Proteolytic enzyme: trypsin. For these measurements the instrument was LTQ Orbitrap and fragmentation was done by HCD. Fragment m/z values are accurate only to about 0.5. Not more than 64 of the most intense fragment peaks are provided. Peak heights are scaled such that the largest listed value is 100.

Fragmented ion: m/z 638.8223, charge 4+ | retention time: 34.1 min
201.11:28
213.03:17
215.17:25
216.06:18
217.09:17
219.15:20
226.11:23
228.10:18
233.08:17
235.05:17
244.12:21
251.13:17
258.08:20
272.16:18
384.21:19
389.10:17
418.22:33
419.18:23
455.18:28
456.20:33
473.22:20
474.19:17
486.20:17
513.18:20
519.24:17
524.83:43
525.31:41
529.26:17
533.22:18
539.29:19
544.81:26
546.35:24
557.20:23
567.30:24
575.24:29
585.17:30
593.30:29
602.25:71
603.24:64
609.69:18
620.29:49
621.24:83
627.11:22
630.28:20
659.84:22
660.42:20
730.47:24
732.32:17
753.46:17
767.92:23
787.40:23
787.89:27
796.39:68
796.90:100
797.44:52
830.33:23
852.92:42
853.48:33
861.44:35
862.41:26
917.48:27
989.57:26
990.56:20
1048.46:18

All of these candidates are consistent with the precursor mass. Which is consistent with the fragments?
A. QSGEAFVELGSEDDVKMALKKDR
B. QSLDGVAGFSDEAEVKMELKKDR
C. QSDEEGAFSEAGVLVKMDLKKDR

A = QSGEAFVELGSEDDVKMALKKDR.

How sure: very high, 99%
Peak identities:
272.16 y2-H2O
384.21 b4-H2O
418.22 y3
455.18 b5-H2O
456.20 b5-NH3
473.22 b5
529.26 y4-NH3
546.35 y4
602.25 b6-H2O or y10++
620.29 b6
659.84 y11++
730.47 y6
767.92 y13++
796.90 y14++
830.33 b8-H2O
852.92 y15++
861.44 y7
917.48 y16++
989.57 y8
990.56 y8 13C